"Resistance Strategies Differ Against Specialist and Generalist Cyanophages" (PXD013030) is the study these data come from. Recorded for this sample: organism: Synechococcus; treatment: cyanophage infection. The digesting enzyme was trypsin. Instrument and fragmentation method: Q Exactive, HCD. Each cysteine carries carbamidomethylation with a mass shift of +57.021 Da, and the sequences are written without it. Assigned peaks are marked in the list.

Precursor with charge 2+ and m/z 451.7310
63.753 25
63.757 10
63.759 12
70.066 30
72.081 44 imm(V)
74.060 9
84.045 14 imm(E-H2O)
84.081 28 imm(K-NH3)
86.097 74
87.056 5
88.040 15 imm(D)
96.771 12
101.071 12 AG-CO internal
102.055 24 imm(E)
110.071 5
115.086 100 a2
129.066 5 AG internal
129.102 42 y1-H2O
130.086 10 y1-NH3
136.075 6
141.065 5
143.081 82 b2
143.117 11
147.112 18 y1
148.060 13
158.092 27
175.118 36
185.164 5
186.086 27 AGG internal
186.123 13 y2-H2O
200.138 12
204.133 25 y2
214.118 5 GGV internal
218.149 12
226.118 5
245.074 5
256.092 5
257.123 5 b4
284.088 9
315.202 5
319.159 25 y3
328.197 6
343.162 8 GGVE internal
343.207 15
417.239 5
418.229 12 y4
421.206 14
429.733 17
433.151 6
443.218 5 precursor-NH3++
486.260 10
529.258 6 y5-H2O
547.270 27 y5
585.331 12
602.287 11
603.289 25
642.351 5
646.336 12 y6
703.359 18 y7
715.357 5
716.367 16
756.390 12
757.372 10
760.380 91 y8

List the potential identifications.
AAGGVEVDGK - 0.99

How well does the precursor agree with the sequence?
Computed m/z 451.7325, giving -3.4 ppm error.

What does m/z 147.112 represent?
Ion: y1. m/z: 147.112. Corresponds to the last residue (K), charge 1+.